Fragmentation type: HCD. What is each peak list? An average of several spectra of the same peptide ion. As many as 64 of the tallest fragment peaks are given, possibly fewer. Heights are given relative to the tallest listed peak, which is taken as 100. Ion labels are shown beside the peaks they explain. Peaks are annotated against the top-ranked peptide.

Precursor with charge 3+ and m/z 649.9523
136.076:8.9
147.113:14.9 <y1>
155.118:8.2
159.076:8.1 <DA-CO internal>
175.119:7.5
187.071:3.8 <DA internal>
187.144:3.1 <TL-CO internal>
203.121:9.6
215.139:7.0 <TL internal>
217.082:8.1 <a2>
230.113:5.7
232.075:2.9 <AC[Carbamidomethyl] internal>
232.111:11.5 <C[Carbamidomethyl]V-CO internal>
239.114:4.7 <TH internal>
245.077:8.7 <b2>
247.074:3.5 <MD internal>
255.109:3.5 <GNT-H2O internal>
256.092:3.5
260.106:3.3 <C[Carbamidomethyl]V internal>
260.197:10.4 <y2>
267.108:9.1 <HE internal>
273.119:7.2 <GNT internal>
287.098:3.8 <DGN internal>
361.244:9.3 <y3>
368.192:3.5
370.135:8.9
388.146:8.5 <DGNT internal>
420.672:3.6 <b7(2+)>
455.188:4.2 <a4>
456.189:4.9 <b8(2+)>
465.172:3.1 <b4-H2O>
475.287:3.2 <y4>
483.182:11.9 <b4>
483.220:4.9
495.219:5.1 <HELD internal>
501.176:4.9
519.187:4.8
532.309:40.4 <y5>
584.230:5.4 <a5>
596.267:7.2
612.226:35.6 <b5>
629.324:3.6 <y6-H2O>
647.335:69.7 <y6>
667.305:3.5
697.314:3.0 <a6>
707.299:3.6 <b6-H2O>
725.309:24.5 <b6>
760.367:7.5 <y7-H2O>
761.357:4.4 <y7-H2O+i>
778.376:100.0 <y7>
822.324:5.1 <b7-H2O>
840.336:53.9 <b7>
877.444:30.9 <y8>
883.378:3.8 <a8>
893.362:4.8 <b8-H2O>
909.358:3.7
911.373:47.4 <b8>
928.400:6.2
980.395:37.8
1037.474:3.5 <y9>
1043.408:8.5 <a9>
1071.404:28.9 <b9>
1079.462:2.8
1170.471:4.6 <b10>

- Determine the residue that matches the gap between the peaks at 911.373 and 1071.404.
  The spacing comes out at 160.031. That corresponds to cysteine (C) with carbamidomethylation, residue mass 160.031.

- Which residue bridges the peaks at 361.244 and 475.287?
  The distance between the peaks is 114.043, which fits the residue mass of asparagine (N), 114.043.

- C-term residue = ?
  Lysine, written K.

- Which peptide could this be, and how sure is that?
  DETHELDAC[Carbamidomethyl]VMDGNTLK
Match confidence: 99%

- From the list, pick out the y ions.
  y1, y2, y3, y4, y5, y6, y7, y8 and y9.

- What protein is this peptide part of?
  Isoaspartyl peptidase (iaaA, P37595), residues 77 to 93.

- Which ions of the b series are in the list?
  b2, b4, b5, b6, b7, b8, b9 and b10.

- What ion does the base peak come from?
  Identity of m/z 778.376: y7 - the last 7 residues (MDGNTLK), charge 1+.